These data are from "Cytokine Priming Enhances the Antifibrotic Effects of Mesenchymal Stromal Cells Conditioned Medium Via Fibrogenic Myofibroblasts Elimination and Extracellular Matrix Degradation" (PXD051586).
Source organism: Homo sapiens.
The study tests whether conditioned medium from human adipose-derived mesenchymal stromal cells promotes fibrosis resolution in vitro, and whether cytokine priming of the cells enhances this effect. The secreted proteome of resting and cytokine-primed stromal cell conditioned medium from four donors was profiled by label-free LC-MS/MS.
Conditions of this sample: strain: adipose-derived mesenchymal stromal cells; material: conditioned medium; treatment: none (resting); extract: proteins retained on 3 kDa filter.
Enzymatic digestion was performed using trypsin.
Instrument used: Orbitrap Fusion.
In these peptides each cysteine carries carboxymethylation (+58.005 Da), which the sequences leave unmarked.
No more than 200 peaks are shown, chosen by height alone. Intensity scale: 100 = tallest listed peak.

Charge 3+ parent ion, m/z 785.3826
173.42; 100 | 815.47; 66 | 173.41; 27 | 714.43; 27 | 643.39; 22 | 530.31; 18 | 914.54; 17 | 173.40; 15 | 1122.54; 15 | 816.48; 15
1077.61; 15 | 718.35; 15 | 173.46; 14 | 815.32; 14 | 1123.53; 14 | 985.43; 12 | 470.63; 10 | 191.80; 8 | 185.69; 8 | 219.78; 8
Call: M[+15.9949]DFELYLGYEYVTALQNLR
Match probability: 90%
Competing matches: none found
Formula: C108H160N24O33S | Error: -1.7 ppm | Matched intensity: 47% | From protein: Serotransferrin (TF, Q29443) | Species: Bos taurus | Neutral mass: 2353.126 Da | Order not fixed by the main ion series: M1-Y6, L7-G8, Y9-E10, Q16-R19
Ions assigned: 530.31: y4, 643.39: y5, 714.43: y6, 815.47: y7, 914.54: y8, 1077.61: y9, 815.32: b6, 985.43: b8, 816.48: y7 13C